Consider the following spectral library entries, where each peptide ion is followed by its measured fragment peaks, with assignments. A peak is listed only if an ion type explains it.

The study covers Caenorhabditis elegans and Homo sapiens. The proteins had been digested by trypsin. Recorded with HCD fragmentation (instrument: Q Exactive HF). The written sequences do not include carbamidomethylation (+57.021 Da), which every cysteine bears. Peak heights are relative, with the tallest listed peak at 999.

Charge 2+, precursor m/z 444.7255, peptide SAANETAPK
70.07 70 P immonium
84.04 19 E-18 immonium
84.08 82 K-17 immonium
87.06 94 N immonium
101.11 15 K immonium
102.06 28 E immonium
115.09 61 internal AA-28
129.10 114 y1-18
130.09 47 y1-17
131.08 999 a2
141.07 26 b2-18
141.10 16 internal AP-28
143.08 50 internal AA
147.11 139 y1
158.09 29 internal AN-28
159.08 654 b2
169.10 15 internal AP
186.09 75 internal AN
212.10 22 b3-18
226.08 23 internal NE-18
226.16 85 y2-18
230.11 41 b3
244.09 54 internal NE
244.17 581 y2
257.12 15 internal AAN
315.13 33 internal ANE
315.20 121 y3
327.13 45 b4-17
416.18 41 internal ANET
416.25 90 y4
545.29 63 y5
642.31 28 y6-17
659.34 134 y6
713.35 21 y7-17
730.37 220 y7
801.42 23 y8
Posterior probability: 0.99

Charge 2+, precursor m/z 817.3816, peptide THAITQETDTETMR
175.12 190 y1
209.10 59 internal HA
211.12 80 a2
230.11 44 internal TQ
239.11 999 b2
240.10 50 internal QE-18
258.11 39 internal QE
292.14 66 b3-18
310.15 844 b3
395.24 45 a4
407.21 78 y3
423.24 167 b4
506.27 41 b5-18
637.29 223 y5
752.33 62 y6
766.85 77 y13^2+
781.39 40 b7
853.37 100 y7
982.41 150 y8
1110.48 144 y9
1193.51 41 y10-18
1211.53 504 y10
1324.60 281 y11
1395.64 448 y12
Posterior probability: 0.99

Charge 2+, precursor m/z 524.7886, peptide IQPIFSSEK
84.04 142 E-18 immonium
84.08 246 K-17 immonium
86.10 999 L/I immonium
101.07 126 Q immonium
102.06 107 E immonium
120.08 234 F immonium
129.10 286 y1-18
130.09 165 y1-17
147.11 273 y1
225.12 40 b2-17
242.15 56 b2
258.14 52 y2-18
450.22 35 y4
597.29 45 y5
807.42 60 y7
Posterior probability: 0.95